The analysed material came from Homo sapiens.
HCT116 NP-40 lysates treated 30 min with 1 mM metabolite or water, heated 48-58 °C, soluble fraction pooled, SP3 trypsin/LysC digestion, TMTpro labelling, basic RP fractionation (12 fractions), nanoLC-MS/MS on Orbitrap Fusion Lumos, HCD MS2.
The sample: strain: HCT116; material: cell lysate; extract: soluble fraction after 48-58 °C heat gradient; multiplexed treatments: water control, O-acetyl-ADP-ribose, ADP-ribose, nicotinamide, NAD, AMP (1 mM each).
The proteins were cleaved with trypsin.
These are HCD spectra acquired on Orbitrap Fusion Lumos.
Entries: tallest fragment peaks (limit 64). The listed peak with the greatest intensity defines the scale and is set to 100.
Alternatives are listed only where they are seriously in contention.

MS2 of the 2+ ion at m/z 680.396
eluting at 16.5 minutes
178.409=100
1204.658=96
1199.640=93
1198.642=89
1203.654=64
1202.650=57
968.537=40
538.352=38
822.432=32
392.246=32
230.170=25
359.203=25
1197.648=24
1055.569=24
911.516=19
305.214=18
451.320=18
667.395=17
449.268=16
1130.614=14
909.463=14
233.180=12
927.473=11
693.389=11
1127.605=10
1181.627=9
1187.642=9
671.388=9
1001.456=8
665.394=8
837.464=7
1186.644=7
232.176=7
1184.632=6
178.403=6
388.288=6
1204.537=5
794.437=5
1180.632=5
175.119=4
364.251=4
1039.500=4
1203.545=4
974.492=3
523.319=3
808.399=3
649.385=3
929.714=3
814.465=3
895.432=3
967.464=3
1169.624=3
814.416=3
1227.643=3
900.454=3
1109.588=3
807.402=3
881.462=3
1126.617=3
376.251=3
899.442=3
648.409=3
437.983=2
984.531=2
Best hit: (tmtpro)-SGPFESK(tmtpro)
How sure: 90%
Chemical formula: C49[13C]14H100N10[15N]4O18
Intensity explained: 27%
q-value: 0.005
Observed mass: 1358.777 Da
Termini: one end was not made by the enzyme
Labelled peaks:
305.214 whole tag
364.251 a1
392.246 b1
449.268 b2
451.320 y1
538.352 y2
649.385 y3-H2O
665.394 a4
667.395 y3
671.388 parent-H2O 2+
693.389 b4
794.437 a5
814.465 y4
822.432 b5
909.463 b6
911.516 y5
968.537 y6